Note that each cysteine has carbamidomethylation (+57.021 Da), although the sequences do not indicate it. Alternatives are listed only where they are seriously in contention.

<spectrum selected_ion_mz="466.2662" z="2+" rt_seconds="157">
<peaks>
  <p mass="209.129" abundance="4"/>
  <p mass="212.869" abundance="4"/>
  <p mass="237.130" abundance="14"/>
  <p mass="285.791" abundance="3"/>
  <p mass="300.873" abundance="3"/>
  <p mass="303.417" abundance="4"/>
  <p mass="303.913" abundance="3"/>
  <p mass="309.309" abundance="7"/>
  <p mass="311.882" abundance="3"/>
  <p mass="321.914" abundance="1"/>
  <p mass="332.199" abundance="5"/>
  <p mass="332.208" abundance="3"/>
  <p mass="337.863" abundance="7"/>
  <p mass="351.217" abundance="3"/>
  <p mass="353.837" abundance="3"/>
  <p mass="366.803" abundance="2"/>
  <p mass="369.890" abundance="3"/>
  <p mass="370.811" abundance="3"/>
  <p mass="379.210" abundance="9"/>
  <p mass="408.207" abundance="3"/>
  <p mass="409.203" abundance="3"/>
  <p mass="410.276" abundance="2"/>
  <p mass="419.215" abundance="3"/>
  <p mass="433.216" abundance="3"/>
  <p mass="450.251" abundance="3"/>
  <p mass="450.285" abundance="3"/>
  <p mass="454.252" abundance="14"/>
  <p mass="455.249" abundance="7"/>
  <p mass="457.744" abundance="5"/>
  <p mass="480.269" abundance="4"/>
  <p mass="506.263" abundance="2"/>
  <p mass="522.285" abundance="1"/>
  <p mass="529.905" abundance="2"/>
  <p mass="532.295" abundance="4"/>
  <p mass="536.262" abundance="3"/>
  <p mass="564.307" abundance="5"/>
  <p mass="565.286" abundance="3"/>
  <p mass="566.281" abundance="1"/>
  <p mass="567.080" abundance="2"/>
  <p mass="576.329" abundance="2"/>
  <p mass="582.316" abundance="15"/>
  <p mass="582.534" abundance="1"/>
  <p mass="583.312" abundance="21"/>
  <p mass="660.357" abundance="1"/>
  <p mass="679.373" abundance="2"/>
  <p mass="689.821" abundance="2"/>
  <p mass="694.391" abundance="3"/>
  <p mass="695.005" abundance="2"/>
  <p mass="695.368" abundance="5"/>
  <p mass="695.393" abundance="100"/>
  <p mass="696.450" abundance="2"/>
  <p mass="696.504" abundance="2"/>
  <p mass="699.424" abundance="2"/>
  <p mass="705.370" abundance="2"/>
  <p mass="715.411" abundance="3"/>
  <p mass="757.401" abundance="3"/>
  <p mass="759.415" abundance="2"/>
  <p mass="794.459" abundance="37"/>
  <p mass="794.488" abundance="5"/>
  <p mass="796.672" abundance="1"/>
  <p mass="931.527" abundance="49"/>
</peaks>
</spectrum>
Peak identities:
* 454.252 = y4+
* 582.316 = y5+ +Q
* 695.393 = y6+ +L
* 794.459 = y7+ +V
* 237.130 = b2+ +HV
* 757.401 = b7+
* 379.210 = b7++
* 565.286 = y5-NH3+
* 332.208 = b3-H2O+
* 457.744 = p-NH3++
* 931.527 = p+
Suggested sequence: HVLQHAAR [98%]
Modified residues: none; Molecular formula: C40H66N16O10; Theoretical neutral mass: 930.5148 Da; Precursor mass error: +3.3 ppm; Matched intensity: 60%; Bonds covered: 5 of 7; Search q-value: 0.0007; Organism: Caulobacter vibrioides; Measured neutral mass: 930.518 Da

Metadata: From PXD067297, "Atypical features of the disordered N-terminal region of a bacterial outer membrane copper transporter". Source species: Caulobacter vibrioides NA1000. Sample conditions: strain: NA1000; medium: PYE. Proteins were proteolysed with trypsin. Acquisition instrument: timsTOF Pro.